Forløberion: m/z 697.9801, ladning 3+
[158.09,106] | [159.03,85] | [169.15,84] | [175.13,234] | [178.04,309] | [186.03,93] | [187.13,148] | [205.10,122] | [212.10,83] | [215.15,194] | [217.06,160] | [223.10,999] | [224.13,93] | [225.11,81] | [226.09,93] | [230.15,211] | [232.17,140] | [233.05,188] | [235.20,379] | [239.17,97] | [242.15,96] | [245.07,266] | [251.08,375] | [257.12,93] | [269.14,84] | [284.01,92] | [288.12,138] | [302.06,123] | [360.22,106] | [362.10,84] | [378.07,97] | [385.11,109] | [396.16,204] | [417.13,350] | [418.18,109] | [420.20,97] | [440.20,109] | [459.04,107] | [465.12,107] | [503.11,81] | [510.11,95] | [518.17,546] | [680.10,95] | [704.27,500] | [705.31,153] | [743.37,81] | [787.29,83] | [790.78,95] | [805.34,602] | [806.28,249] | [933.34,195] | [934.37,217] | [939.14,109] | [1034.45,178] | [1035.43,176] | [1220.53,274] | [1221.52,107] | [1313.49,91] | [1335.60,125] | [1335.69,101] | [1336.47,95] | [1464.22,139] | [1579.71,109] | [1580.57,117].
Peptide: YSYVDEN[Deamidated]GETKTWTGQGR
Estimated confidence: 90%
Mods: deamidation on N7
Chemical formula: C90H130N24O34
Theoretical neutral mass: 2090.9181 Da
Error: +0.2 ppm
Intensity explained: 54%
Protein's organism: Escherichia coli
Labelled peaks: imm(W) (159.03) | y1+ (175.13) | a2+ (223.10) | y2+ (232.17) | b2-H2O+ (233.05) | b2+ (251.08) | y3+ (360.22) | b3-H2O+ (396.16) | y4+ (417.13) | y4+ isotope (418.18) | y5+ (518.17) | y6+ (704.27) | y6+ isotope (705.31) | y7-H2O+ (787.29) | y14++ (790.78) | y7+ (805.34) | y7+ isotope (806.28) | y8+ (933.34) | y9+ (1034.45) | y11+ (1220.53) | y11+ isotope (1221.52) | y12+ (1335.60) | y14+ (1579.71) | y14+ isotope (1580.57)

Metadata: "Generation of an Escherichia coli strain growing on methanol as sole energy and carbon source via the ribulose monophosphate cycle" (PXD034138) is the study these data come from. Species sampled: Escherichia coli. Recorded for this sample: material: cells. Protease: trypsin. Mass spectrometer used: Orbitrap Fusion Lumos. MS2 resolution: low (0.5 m/z tolerance).